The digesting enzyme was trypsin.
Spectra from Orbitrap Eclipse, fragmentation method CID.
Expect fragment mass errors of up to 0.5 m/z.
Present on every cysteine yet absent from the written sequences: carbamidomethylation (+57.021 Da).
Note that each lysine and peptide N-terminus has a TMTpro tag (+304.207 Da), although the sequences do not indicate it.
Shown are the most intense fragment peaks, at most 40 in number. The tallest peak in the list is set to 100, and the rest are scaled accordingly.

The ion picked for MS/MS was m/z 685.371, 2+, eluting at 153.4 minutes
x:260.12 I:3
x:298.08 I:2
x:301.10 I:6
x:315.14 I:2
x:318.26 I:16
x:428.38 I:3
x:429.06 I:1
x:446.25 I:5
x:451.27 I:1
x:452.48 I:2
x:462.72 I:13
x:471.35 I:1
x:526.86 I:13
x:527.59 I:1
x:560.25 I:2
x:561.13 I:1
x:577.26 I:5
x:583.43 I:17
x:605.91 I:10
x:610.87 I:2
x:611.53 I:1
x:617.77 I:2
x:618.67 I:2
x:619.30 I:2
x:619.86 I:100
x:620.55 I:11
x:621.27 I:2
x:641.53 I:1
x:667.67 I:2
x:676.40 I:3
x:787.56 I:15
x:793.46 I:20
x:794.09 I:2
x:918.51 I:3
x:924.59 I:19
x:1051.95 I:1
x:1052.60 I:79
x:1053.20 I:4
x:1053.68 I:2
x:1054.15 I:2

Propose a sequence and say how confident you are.
- FMPIMQWL	99%

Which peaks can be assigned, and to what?
318.26 y_2 | 446.25 y_3 | 577.26 y_4 | 787.56 y_6 | 918.51 y_7 | 452.48 b_1 | 583.43 b_2 | 793.46 b_4 | 924.59 b_5 | 1052.60 b_6 | 428.38 y_3-H2O | 676.40 prec-H2O++